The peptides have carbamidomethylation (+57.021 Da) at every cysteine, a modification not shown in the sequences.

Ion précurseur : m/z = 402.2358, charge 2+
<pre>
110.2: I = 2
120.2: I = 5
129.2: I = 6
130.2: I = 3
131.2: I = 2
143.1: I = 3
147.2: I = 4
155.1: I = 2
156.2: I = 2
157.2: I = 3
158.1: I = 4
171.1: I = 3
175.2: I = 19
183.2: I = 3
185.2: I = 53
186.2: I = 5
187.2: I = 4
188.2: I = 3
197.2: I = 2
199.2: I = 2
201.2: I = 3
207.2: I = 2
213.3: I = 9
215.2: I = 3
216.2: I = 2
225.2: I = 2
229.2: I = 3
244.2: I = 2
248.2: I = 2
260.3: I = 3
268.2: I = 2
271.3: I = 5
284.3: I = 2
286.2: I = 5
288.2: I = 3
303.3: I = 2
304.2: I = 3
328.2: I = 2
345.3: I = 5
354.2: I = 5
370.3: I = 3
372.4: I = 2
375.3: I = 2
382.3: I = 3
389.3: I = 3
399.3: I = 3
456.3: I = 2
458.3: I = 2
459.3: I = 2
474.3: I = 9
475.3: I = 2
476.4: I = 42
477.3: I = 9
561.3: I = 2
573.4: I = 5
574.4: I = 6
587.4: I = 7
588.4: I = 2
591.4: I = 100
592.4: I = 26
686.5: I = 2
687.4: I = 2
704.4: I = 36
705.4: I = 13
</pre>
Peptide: VLDSTLR (prob. 99%)
PTMs: none
Molecular formula: C34H62N10O12
Precursor error: +2.7 ppm
Protein: Pyruvate carboxyltransferase (Nmar_1293, A9A1L0)
Position in protein: 29-35
Peak annotations:
mz,ion
591.4,y5
185.2,a2
476.4,y4
704.4,y6
592.4,y5 isotope
175.2,y1
705.4,y6 isotope
477.3,y4 isotope
213.3,b2
574.4,y5-NH3
271.3,y2-NH3
573.4,y5-H2O
158.1,y1-NH3
389.3,y3
288.2,y2
157.2,y1-H2O
328.2,b3
372.4,y3-NH3
458.3,y4-H2O

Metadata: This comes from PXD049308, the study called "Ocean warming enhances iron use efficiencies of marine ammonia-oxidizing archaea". Derived from Nitrosopumilus maritimus SCM1. Recorded for this sample: strain: SCM1; material: whole cells; medium: trace metal clean medium with 1 mM ammonia. Digest: trypsin. The mass spectrometer used for acquisition was Orbitrap Fusion. Fragment tolerance: 0.5 m/z.